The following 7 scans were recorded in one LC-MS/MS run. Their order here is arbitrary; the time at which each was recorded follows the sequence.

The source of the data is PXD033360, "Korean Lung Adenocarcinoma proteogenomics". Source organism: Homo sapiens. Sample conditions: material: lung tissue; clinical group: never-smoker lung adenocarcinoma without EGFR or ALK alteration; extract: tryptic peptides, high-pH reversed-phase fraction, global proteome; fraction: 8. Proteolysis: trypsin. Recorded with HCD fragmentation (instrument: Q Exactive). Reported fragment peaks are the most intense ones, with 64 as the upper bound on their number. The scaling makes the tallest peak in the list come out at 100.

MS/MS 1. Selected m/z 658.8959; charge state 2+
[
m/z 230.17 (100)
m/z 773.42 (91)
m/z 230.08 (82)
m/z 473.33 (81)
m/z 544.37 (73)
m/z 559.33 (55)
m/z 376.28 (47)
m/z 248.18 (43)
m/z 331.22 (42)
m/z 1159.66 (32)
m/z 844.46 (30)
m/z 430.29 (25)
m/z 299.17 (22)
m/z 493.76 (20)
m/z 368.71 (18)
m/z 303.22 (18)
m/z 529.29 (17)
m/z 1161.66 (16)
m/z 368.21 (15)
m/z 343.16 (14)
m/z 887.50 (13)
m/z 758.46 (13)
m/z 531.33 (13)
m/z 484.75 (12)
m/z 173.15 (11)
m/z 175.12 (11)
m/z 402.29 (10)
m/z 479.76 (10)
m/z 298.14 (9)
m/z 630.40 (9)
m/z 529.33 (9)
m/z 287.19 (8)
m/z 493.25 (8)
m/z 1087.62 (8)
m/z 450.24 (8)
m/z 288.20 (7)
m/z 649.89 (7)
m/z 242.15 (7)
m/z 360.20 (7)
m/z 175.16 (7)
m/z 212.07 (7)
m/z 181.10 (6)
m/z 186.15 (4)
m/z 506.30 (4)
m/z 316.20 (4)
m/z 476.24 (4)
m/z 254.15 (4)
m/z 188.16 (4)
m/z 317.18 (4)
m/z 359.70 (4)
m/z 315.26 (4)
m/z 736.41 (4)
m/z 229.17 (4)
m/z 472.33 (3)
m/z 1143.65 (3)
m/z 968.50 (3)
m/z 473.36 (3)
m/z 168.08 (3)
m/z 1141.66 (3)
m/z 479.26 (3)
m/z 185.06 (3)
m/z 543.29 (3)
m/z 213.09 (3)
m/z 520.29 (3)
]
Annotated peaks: 376.28 (y1 +K[+229.1629]), 473.33 (y2 +P), 544.37 (y3 +A), 758.46 (y5 +VD), 887.50 (y6 +E), 331.22 (b1 +[+229.1629]-T), 430.29 (b2 +V), 559.33 (b3 +E), 773.42 (b5 +VD), 844.46 (b6 +A), 303.22 (a1), 402.29 (a2), 531.33 (a3), 649.89 (precursor-H2O 2+), 230.17 (intact tag)
Suggested sequence: [+229.1629]-TVEVDAPK[+229.1629]
How sure: 99%
Alternatives: none found
RT (min): 113.0

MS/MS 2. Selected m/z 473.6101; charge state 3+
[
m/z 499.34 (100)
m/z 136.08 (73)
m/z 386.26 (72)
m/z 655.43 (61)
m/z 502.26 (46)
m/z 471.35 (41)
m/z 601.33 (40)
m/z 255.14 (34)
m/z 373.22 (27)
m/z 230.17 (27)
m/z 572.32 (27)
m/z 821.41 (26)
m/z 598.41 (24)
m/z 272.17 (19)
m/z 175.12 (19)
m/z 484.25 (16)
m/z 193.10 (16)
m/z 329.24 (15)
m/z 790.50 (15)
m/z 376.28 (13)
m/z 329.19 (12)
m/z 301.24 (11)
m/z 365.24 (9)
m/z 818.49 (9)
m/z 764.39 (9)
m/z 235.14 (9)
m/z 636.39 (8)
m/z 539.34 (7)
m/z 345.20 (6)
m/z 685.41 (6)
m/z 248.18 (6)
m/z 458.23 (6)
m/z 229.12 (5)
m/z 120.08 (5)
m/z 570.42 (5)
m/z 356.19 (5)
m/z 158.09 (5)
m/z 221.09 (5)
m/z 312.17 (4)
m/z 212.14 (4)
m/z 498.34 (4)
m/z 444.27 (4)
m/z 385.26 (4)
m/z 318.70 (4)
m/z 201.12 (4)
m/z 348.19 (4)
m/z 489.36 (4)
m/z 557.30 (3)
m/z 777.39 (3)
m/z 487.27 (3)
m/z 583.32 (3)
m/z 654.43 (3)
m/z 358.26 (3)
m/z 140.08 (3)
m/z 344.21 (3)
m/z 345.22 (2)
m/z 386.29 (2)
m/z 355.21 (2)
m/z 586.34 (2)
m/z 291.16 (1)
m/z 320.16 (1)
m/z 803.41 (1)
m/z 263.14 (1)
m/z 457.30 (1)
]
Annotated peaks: 175.12 (y1 +R), 272.17 (y2 +P), 373.22 (y3 +T), 502.26 (y4 +E), 601.33 (y5 +V), 764.39 (y6 +Y), 821.41 (y7 +G), 329.24 (b1 +[+229.1629]-V), 386.26 (b2 +G), 499.34 (b3 +I), 598.41 (b4 +V), 655.43 (b5 +G), 818.49 (b6 +Y), 158.09 (y1-NH3), 255.14 (y2-NH3), 355.21 (y3-H2O), 356.19 (y3-NH3), 484.25 (y4-H2O), 583.32 (y5-H2O), 803.41 (y7-H2O), 301.24 (a1), 358.26 (a2), 471.35 (a3), 570.42 (a4), 790.50 (a6), 193.10 (int(GY-CO)), 201.12 (int(VE-CO)), 221.09 (int(GY)), 229.12 (int(VE)), 235.14 (int(YV-CO)), 263.14 (int(YV)), 320.16 (int(VGY)), 136.08 (Imm-Y), 230.17 (intact tag)
Suggested sequence: [+229.1629]-VGIVGYVETPR
How sure: 99%
Alternatives: none found
RT (min): 145.0

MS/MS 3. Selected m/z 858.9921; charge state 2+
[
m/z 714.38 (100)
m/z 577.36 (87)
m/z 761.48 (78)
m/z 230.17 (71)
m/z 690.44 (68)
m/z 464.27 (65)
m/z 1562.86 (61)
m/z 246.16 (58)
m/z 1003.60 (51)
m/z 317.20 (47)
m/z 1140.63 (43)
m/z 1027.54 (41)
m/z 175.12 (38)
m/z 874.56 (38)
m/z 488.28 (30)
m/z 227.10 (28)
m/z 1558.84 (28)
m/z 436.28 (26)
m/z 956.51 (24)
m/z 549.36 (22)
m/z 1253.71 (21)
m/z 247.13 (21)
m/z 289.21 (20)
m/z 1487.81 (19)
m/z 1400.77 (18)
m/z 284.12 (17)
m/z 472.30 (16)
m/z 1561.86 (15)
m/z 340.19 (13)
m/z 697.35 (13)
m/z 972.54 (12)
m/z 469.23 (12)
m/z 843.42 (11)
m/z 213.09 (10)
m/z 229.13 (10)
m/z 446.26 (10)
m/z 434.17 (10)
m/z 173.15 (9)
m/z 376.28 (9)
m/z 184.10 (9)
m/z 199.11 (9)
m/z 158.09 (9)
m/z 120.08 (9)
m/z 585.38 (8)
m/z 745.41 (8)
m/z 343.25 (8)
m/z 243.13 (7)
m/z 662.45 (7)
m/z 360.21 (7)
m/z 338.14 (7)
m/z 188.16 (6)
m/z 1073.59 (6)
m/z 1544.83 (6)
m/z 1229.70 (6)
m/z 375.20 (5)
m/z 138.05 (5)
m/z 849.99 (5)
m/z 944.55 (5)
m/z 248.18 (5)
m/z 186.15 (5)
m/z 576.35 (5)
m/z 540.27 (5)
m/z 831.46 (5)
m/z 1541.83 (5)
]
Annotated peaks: 175.12 (y1 +R), 246.16 (y2 +A), 375.20 (y3 +E), 488.28 (y4 +L), 714.38 (y6 +PE), 843.42 (y7 +E), 956.51 (y8 +L), 1027.54 (y9 +A), 1140.63 (y10 +L), 1253.71 (y11 +L), 1400.77 (y12 +F), 317.20 (b1 +[+229.1629]-S), 464.27 (b2 +F), 577.36 (b3 +L), 690.44 (b4 +L), 761.48 (b5 +A), 874.56 (b6 +L), 1003.60 (b7 +E), 1229.70 (b9 +PE), 158.09 (y1-NH3), 229.13 (y2-NH3), 697.35 (y6-NH3), 446.26 (b2-H2O), 289.21 (a1), 436.28 (a2), 549.36 (a3), 662.45 (a4), 849.99 (precursor-H2O 2+), 199.11 (int(EP-CO)), 227.10 (int(EP)), 243.13 (int(LE)), 340.19 (int(LEP)), 469.23 (int(LEPE)), 540.27 (int(PELEA)), 120.08 (Imm-F), 230.17 (intact tag)
Suggested sequence: [+229.1629]-SFLLALEPELEAR
How sure: 99%
Alternatives: none found
RT (min): 174.0

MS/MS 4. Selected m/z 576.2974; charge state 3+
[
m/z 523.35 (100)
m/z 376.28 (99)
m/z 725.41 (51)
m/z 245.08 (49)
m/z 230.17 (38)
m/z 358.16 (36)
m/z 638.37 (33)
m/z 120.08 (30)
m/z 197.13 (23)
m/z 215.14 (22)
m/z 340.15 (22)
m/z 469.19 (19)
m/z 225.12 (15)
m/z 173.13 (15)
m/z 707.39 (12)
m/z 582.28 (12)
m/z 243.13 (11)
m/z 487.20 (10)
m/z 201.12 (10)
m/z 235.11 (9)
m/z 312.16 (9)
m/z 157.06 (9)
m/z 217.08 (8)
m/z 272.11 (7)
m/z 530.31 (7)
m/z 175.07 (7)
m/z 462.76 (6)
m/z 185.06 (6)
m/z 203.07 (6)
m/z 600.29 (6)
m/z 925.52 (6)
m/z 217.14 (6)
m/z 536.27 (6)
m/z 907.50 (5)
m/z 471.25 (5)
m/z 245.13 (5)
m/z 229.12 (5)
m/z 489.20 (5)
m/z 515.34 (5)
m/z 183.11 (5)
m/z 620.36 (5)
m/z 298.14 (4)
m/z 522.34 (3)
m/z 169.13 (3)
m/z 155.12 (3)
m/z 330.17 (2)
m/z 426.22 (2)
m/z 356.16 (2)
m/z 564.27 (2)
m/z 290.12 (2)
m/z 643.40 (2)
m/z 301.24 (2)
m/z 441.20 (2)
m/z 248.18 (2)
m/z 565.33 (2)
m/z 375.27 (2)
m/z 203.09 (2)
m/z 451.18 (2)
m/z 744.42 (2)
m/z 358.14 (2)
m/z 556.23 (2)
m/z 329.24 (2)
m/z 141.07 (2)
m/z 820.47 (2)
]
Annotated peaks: 376.28 (y1 +K[+229.1629]), 523.35 (y2 +F), 638.37 (y3 +D), 725.41 (y4 +S), 925.52 (y6 +SL), 243.13 (b2 +EL), 358.16 (b3 +D), 487.20 (b4 +E), 600.29 (b5 +L), 620.36 (y3-H2O), 707.39 (y4-H2O), 820.47 (y5-H2O), 225.12 (b2-H2O), 340.15 (b3-H2O), 469.19 (b4-H2O), 582.28 (b5-H2O), 215.14 (a2), 330.17 (a3), 173.13 (int(SL-CO)), 175.07 (int(SD-CO)), 183.11 (int(SL-H2O)), 185.06 (int(SD-H2O)), 201.12 (int(SL)), 203.07 (int(SD)), 203.09 (int(MA)), 217.08 (int(DE-CO)), 217.14 (int(LM-CO)), 229.12 (int(LD)), 245.08 (int(DE)), 245.13 (int(LM)), 272.11 (int(MAS-H2O)), 290.12 (int(MAS)), 471.25 (int(LDEL)), 489.20 (int(DELM)), 120.08 (Imm-F), 230.17 (intact tag)
Suggested sequence: ELDELMASLSDFK[+229.1629]
How sure: 99%
Alternatives: none found
RT (min): 175.0

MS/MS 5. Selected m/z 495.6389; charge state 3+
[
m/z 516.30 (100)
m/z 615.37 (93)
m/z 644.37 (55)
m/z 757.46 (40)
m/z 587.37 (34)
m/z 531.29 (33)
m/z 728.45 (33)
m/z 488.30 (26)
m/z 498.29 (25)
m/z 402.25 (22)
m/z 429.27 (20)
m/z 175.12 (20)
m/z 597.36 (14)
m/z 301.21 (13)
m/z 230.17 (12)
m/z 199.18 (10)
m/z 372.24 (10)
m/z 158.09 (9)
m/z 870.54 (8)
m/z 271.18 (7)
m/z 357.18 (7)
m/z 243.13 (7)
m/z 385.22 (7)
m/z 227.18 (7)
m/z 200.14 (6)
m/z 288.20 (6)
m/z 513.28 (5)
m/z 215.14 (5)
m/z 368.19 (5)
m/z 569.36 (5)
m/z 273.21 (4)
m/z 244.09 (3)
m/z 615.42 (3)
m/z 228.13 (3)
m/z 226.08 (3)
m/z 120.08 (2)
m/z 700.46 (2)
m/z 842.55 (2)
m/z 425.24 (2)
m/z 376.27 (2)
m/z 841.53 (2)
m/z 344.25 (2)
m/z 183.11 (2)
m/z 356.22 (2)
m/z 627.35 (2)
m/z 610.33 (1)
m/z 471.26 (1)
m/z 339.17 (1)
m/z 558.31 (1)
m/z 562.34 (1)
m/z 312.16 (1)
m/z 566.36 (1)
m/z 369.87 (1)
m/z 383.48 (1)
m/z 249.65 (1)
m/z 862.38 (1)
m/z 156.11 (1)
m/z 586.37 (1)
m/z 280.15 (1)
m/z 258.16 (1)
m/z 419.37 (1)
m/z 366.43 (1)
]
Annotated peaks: 175.12 (y1 +R), 288.20 (y2 +L), 402.25 (y3 +N), 531.29 (y4 +E), 644.37 (y5 +L), 757.46 (y6 +L), 870.54 (y7 +I), 301.21 (b1 +[+229.1629]-A), 372.24 (b2 +A), 429.27 (b3 +G), 516.30 (b4 +S), 615.37 (b5 +V), 728.45 (b6 +I), 841.53 (b7 +L), 158.09 (y1-NH3), 271.18 (y2-NH3), 385.22 (y3-NH3), 513.28 (y4-H2O), 627.35 (y5-NH3), 498.29 (b4-H2O), 597.36 (b5-H2O), 273.21 (a1), 344.25 (a2), 488.30 (a4), 587.37 (a5), 700.46 (a6), 199.18 (int(IL-CO)), 200.14 (int(NL-CO)), 215.14 (int(LE-CO)), 226.08 (int(EN-H2O)), 227.18 (int(IL)), 228.13 (int(NL)), 243.13 (int(LE)), 244.09 (int(EN)), 339.17 (int(LEN-H2O)), 356.22 (int(LLE)), 357.18 (int(LEN)), 230.17 (intact tag)
Suggested sequence: [+229.1629]-AAGSVILLENLR
How sure: 99%
Alternatives: none found
RT (min): 159.3

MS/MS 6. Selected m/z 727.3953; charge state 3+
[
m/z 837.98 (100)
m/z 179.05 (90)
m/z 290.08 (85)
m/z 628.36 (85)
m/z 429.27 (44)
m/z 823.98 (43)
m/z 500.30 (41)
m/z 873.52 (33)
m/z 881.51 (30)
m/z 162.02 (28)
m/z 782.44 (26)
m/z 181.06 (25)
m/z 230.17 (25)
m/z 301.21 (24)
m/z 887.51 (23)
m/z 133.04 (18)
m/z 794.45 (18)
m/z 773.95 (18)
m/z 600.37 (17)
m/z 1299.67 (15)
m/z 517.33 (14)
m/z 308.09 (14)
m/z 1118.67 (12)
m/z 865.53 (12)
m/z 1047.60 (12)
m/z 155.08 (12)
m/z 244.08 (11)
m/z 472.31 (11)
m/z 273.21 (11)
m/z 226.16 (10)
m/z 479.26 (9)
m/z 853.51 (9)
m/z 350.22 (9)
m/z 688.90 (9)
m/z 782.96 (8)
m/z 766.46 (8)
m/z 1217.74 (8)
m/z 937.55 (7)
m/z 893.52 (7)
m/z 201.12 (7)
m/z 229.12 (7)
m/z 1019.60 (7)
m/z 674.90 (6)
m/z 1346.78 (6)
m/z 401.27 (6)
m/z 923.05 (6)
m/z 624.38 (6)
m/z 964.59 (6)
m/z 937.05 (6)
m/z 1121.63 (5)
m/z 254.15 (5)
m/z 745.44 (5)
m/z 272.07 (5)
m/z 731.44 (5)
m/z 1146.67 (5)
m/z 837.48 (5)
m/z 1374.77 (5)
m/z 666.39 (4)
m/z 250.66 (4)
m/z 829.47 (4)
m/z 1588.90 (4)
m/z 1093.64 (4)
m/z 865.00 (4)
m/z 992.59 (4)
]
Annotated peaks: 179.05 (y1 +C[+57.0215]), 308.09 (y2 +E), 1299.67 (y11), 301.21 (b1 +[+229.1629]-A), 429.27 (b2 +Q), 500.30 (b3 +A), 628.36 (b4 +Q), 782.44 (b6 +PG), 881.51 (b7 +V), 624.38 (b10 2+ +PLR), 688.90 (b11 2+ +E), 745.44 (b12 2+ +L), 773.95 (b13 2+ +G), 837.98 (b14 2+ +Q), 887.51 (b15 2+ +V), 937.05 (b16 2+ +V), 290.08 (y2-H2O), 829.47 (b14-NH3 2+), 273.21 (a1), 401.27 (a2), 472.31 (a3), 600.37 (a4), 853.51 (a7), 155.08 (int(PG)), 201.12 (int(VE-CO)), 229.12 (int(VE)), 254.15 (int(PGV)), 666.39 (int(PLRELG)), 133.04 (Imm-C(cam)), 230.17 (intact tag), 937.55 (b16 2+ M+1)
Suggested sequence: [+229.1629]-AQAQPGVPLRELGQVVEC[+57.0215]
How sure: 99%
Alternatives: none found
RT (min): 152.8

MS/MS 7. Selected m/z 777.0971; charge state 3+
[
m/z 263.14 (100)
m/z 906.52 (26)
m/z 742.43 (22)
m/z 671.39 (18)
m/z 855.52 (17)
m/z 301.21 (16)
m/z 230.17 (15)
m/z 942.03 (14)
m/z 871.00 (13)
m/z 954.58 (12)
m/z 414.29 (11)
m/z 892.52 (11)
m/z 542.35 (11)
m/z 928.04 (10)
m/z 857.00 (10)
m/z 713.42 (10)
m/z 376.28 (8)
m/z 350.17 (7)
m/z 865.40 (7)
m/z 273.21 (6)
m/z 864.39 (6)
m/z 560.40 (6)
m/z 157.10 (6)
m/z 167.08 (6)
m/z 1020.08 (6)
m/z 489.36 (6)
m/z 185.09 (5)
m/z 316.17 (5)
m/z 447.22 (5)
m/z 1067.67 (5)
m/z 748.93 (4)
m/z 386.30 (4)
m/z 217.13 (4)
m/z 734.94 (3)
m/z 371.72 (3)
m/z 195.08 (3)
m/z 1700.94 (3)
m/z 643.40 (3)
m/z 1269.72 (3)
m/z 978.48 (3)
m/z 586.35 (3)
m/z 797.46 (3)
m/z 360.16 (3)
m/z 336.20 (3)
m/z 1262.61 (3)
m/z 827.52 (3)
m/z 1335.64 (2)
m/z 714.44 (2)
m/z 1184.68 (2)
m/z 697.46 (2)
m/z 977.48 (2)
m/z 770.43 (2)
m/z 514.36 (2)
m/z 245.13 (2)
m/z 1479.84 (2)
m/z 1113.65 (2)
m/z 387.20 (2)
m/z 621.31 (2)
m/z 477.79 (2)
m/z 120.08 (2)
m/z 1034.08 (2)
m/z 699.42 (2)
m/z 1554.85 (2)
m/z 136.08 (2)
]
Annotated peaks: 263.14 (y2 +PF), 350.17 (y3 +S), 447.22 (y4 +P), 1262.61 (y12), 301.21 (b1 +[+229.1629]-A), 414.29 (b2 +L), 542.35 (b3 +Q), 671.39 (b4 +E), 742.43 (b5 +A), 855.52 (b6 +L), 954.58 (b7 +V), 1067.67 (b8 +L), 1269.72 (b10 +SD), 713.42 (b11 2+ +R), 748.93 (b12 2+ +A), 797.46 (b13 2+ +P), 871.00 (b14 2+ +F), 906.52 (b15 2+ +A), 942.03 (b16 2+ +A), 1034.08 (b18 2+ +PS), 245.13 (y2-H2O), 1479.84 (b12-NH3), 273.21 (a1), 386.30 (a2), 514.36 (a3), 643.40 (a4), 714.44 (a5), 827.52 (a6), 157.10 (int(PS-CO)), 167.08 (int(PS-H2O)), 185.09 (int(PS)), 316.17 (int(APF)), 387.20 (int(APFA)), 120.08 (Imm-F), 230.17 (intact tag)
Suggested sequence: [+229.1629]-ALQEALVLSDRAPFAAPSPF
How sure: 99%
Alternatives: none found
RT (min): 175.4